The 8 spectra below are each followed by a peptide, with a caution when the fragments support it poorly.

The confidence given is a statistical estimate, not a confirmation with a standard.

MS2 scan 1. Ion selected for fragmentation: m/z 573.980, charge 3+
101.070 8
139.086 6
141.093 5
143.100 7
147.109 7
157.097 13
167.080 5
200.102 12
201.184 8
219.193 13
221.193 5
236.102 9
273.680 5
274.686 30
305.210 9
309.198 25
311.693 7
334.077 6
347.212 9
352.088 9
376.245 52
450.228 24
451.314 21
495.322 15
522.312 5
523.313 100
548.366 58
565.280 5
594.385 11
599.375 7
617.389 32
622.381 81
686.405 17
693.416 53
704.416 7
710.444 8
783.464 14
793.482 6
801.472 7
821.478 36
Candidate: [iTRAQ8plex]-AFVAQPSS[Phospho]PK[iTRAQ8plex] - 98%
Order not fixed by the main ion series: P6-S8
Explained peaks: 101.07 -> Q immonium | 200.10 -> int(AQ) | 274.69 -> y2^2 | 305.21 -> intact tag | 309.20 -> y3-H3PO4^2 | 334.08 -> int(PSS[Phospho]-H2O) | 352.09 -> int(PSS[Phospho]) | 376.25 -> b1 | 450.23 -> y5^2 | 451.31 -> y1 | 495.32 -> a2 | 523.31 -> b2 | 548.37 -> y2 | 594.39 -> a3 | 617.39 -> y3-H3PO4 | 622.38 -> b3 | 693.42 -> b4 | 704.42 -> y4-H3PO4 | 793.48 -> a5 | 801.47 -> y5-H3PO4 | 821.48 -> b5

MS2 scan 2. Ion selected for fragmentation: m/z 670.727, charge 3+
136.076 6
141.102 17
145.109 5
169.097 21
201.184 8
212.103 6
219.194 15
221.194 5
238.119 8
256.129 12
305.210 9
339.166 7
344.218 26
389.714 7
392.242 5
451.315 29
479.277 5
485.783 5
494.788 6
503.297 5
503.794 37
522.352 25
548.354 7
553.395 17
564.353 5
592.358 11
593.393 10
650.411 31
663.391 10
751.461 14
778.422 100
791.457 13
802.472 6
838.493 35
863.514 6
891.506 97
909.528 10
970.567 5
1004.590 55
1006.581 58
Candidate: [iTRAQ8plex]-SSLANLIPASTGAAK[iTRAQ8plex] with an M+1 precursor - 90%
Order not fixed by the main ion series: N5-I7
Explained peaks: 141.10 -> int(PA-CO) | 169.10 -> int(PA) | 238.12 -> int(PAS-H2O) | 256.13 -> int(PAS) | 305.21 -> intact tag | 392.24 -> b1 | 451.32 -> y1 | 479.28 -> b2 | 494.79 -> y8-H2O^2 | 503.79 -> y8^2 | 522.35 -> y2 | 592.36 -> b3 | 593.39 -> y3 | 650.41 -> y4 | 663.39 -> b4 | 751.46 -> y5 | 838.49 -> y6 | 891.51 -> y7-H2O | 909.53 -> y7 | 1006.58 -> y8

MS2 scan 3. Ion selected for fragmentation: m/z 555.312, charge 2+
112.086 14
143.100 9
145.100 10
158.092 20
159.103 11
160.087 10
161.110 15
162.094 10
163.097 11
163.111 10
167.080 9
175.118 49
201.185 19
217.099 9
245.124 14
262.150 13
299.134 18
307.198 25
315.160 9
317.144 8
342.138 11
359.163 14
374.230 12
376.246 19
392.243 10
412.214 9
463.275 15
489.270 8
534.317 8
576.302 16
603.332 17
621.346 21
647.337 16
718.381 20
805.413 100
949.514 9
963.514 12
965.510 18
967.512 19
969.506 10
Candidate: [iTRAQ8plex]-SAASLNSR - 99%
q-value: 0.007
Order not fixed by the main ion series: L5-N6
Explained peaks: 112.09 -> R-NH3 immonium | 158.09 -> y1-NH3 | 175.12 -> y1 | 245.12 -> y2-NH3 | 262.15 -> y2 | 359.16 -> y3-NH3 | 392.24 -> b1 | 463.28 -> b2 | 489.27 -> y4 | 534.32 -> b3 | 576.30 -> y5 | 603.33 -> b4-H2O | 621.35 -> b4 | 647.34 -> y6 | 718.38 -> y7

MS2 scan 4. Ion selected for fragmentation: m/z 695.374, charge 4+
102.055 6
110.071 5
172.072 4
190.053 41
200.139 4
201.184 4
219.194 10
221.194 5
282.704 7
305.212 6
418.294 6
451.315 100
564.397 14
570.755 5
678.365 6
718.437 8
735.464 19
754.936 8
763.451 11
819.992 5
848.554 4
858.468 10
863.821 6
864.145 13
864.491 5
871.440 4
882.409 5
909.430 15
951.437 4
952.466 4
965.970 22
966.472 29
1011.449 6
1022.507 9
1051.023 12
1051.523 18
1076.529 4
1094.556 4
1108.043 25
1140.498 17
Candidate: [Acetyl]-M[Oxidation]LNQHSLEEIAEIHNLLGNIK[iTRAQ8plex] - 99%
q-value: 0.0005
Order not fixed by the main ion series: L2-L7, A11-N15
Explained peaks: 102.06 -> E immonium | 110.07 -> H immonium | 172.07 -> int(GN) | 190.05 -> b1 | 282.70 -> y2^2 | 305.21 -> intact tag | 451.32 -> y1 | 564.40 -> y2 | 570.76 -> b9^2 | 718.44 -> y4-NH3 | 735.46 -> y4 | 754.94 -> y11-NH3^2 | 763.45 -> y11^2 | 819.99 -> y12^2 | 848.55 -> y5 | 863.82 -> y20^3 | 882.41 -> b7 | 909.43 -> b15^2 | 965.97 -> b16^2 | 966.47 -> b16^2+i | 1011.45 -> b8 | 1022.51 -> b17^2 | 1051.02 -> b18^2 | 1051.52 -> b18^2+i | 1108.04 -> b19^2 | 1140.50 -> b9

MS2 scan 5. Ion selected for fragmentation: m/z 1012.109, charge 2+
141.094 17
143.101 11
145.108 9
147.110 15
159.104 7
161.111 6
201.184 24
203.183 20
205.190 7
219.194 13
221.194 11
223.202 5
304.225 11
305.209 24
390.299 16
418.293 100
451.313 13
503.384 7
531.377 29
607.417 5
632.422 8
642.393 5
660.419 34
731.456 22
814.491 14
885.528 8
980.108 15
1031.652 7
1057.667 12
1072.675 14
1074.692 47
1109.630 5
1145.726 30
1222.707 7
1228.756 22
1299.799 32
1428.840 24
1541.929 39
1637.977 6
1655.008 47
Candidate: [iTRAQ8plex]-LLEAM[Oxidation]APGIISRK[iTRAQ8plex] - 99%
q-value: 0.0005
Order not fixed by the main ion series: P7-S11
Explained peaks: 305.21 -> intact tag | 390.30 -> a1 | 418.29 -> b1 | 451.31 -> y1 | 503.38 -> a2 | 531.38 -> b2 | 607.42 -> y2 | 632.42 -> a3 | 660.42 -> b3 | 731.46 -> b4 | 814.49 -> b5-CH4SO | 885.53 -> b6-CH4SO | 980.11 -> precursor-CH4SO^2 | 1057.67 -> y7-NH3 | 1074.69 -> y7 | 1145.73 -> y8 | 1228.76 -> y9-CH4SO | 1299.80 -> y10-CH4SO | 1428.84 -> y11-CH4SO | 1541.93 -> y12-CH4SO

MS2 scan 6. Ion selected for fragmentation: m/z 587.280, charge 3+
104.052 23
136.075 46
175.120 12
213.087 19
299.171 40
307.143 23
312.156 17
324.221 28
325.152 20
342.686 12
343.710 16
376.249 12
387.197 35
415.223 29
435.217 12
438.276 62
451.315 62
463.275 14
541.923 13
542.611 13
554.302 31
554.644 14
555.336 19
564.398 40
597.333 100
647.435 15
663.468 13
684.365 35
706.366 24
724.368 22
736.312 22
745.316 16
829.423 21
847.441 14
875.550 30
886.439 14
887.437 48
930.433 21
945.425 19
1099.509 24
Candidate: [iTRAQ8plex]-ASS[Phospho]SIDMSPLPDR - 65%; or [iTRAQ8plex]-ASSS[Phospho]IDMSPLPDR - 30%
The fragments leave the site open.
Explained peaks, taking the likeliest candidate: 104.05 -> M immonium | 175.12 -> y1 | 299.17 -> y5^2 | 342.69 -> y6^2 | 376.25 -> b1 | 387.20 -> y3 | 597.33 -> y5 | 684.37 -> y6 | 847.44 -> b6-H3PO4 | 930.43 -> y8 | 945.43 -> b6

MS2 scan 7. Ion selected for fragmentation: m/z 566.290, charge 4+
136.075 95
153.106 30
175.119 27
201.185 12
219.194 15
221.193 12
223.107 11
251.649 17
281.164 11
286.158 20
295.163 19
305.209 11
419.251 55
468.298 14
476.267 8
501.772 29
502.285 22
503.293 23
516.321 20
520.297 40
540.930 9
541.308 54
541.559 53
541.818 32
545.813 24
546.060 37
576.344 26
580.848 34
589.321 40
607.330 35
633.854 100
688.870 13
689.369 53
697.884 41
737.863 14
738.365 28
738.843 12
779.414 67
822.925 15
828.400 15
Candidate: [iTRAQ8plex]-NTSYQDS[Phospho]FK[iTRAQ8plex]TNLR - 99%
Order not fixed by the main ion series: Y4-F8, T10-L12
Explained peaks: 136.08 -> Y immonium | 175.12 -> y1 | 305.21 -> intact tag | 419.25 -> b1 | 468.30 -> y5^2 | 502.29 -> b2-H2O | 503.29 -> y4 | 520.30 -> b2 | 576.34 -> y7-H3PO4^2 | 589.32 -> b3-H2O | 607.33 -> b3 | 633.85 -> y8-H3PO4^2 | 697.88 -> y9-H3PO4^2 | 737.86 -> y9-H2O^2 | 738.37 -> y9-NH3^2 | 779.41 -> y10-H3PO4^2 | 822.93 -> y11-H3PO4^2 | 828.40 -> y10^2

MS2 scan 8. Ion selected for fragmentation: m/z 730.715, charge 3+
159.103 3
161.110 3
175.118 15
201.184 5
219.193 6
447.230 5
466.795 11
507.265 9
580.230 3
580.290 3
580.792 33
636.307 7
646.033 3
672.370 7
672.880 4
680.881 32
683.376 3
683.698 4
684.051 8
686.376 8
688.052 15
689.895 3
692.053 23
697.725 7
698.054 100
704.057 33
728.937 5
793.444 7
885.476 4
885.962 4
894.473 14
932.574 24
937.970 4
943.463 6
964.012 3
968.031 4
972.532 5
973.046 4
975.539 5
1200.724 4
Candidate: [iTRAQ8plex]-SDETRPST[Phospho]PK[iTRAQ8plex]VER - 90%; or [iTRAQ8plex]-SDETRPS[Phospho]TPK[iTRAQ8plex]VER - 5%
The fragments leave the site open.
Order not fixed by the main ion series: S1-D2, T4-R5, P6-T8, P9-E12
Explained peaks, taking the likeliest candidate: 175.12 -> y1 | 447.23 -> b5^2 | 466.80 -> y5^2 | 507.27 -> b2 | 580.79 -> b8-H3PO4^2 | 636.31 -> b3 | 698.05 -> precursor-H3PO4^3 | 728.94 -> y10-H3PO4^2 | 793.44 -> y11-H3PO4^2 | 932.57 -> y5

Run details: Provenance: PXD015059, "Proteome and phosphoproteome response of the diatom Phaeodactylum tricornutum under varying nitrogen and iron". The biological source of the sample is Phaeodactylum tricornutum. For digestion, trypsin was used. MS/MS acquired on LTQ Orbitrap Velos.